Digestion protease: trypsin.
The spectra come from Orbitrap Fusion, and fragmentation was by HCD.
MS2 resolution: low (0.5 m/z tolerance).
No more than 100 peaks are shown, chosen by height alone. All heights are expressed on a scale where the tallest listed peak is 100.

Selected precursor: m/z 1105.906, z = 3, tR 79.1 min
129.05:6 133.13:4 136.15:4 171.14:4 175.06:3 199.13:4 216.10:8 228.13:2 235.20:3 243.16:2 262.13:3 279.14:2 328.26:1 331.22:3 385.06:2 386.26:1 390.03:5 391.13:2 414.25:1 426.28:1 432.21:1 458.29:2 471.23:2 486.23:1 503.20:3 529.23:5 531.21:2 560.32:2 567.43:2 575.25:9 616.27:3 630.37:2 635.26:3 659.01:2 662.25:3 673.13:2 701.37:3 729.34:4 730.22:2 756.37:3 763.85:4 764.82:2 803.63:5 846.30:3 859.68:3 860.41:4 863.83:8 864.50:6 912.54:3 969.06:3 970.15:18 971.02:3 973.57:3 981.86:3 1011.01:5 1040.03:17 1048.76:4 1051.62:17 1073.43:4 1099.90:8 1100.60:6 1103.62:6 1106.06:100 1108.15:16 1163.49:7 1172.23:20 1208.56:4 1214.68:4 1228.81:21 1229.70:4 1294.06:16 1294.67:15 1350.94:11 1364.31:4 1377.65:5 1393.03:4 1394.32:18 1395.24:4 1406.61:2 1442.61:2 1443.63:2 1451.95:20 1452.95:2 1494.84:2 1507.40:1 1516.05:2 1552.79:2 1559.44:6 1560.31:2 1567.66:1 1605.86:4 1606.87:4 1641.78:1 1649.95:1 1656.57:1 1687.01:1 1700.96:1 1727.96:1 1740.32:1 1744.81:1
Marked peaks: 136.15 Imm-Y, 171.14 a2, 175.06 y1, 199.13 b2, 414.25 b4, 458.29 y4-H2O, 529.23 b5, 575.25 y5, 616.27 b6, 729.34 b7, 763.85 y13^2, 803.63 y7, 860.41 b8, 863.83 y15^2, 912.54 y16-H2O^2, 970.15 y17^2, 973.57 b9, 1011.01 y26^3, 1040.03 y27^3, 1051.62 y18^2, 1099.90 prec-H2O^3, 1108.15 y19^2, 1172.23 y20^2, 1214.68 b11, 1228.81 y21^2, 1294.06 y22^2, 1350.94 y23^2, 1377.65 b12, 1394.32 y24^2, 1451.95 y25^2, 1516.05 y26^2, 1559.44 y27^2
Putative peptide: VVSKDSLMLQLYPDAELRESHTIDVLMGR
Confidence: firm
Mods: none
Calculated monoisotopic mass: 3314.7003 Da
Intensity explained: 48%
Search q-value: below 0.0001
Observed mass: 3314.696 Da
Order not shown by the fragments: P13-D14, A15-E16, L17-T22, I23-D24, V25-G28